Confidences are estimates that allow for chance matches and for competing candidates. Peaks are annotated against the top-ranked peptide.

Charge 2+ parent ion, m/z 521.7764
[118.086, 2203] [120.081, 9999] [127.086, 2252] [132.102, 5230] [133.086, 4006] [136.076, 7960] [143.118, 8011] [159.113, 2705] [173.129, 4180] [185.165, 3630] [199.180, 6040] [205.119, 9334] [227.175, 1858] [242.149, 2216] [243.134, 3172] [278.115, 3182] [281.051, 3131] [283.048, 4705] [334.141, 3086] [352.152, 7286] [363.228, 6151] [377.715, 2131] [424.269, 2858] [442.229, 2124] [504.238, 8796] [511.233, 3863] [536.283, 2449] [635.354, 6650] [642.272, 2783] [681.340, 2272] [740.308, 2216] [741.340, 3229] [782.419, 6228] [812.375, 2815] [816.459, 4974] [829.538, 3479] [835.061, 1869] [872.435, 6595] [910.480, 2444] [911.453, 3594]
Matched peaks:
143.12,a2
872.44,y7
132.10,y1
911.45,b8
812.38,b7
681.34,b6
Best match: GLMELHMVL
Est. probability: 98%
Mods: none | Calculated mass: 1041.5351 Da | Bonds covered: 4 of 8 | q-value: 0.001 | Protein: Stalled ribosome sensor GCN1 (GCN1, Q92616) | Location: 1105-1113 | Order not shown by the fragments: G1-L2, M3-H6

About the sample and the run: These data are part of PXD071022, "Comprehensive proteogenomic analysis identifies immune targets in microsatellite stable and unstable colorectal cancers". Sample: Homo sapiens. Conditions of this sample: material: primary tumor tissue (colon); clinical group: colorectal adenocarcinoma; extract: HLA class I peptides (W6/32 immunoprecipitation). No protease digestion was performed before the peptides were measured. The instrument used was Orbitrap Ascend.